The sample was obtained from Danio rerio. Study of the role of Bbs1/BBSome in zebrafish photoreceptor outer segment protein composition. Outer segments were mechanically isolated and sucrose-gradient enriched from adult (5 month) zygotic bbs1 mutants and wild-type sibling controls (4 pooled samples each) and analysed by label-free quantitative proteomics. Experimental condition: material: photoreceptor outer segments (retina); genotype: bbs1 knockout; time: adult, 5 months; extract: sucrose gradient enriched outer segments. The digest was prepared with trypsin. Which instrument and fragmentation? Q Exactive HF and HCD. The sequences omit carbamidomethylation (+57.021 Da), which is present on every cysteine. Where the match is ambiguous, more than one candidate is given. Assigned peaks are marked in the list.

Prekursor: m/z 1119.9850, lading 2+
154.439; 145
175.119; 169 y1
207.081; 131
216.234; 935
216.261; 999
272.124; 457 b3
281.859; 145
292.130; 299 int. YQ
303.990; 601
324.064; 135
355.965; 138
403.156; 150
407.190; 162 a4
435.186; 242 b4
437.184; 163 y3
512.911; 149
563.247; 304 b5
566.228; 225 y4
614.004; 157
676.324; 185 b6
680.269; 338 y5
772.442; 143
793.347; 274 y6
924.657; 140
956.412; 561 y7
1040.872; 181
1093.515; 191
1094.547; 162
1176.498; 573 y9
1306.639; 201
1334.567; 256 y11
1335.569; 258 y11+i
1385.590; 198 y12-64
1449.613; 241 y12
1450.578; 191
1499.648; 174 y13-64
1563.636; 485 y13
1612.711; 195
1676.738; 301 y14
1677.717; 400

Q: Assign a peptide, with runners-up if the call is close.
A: {"AAEYQLNDSAGYYLNEM(ox)DR": 0.99}

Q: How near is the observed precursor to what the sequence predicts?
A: theoretical_mz=1119.9840; error=+0.9 ppm.

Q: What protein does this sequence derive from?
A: Guanine nucleotide-binding protein G(T) subunit alpha-2 isoform X1 (gnat2, A0AC58G638), residues 143 to 161.

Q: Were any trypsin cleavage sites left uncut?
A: No missed sites.

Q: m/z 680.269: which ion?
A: The ion y5 gives the peak at m/z 680.269; it corresponds to the last 5 residues (NEMDR), charge 1+.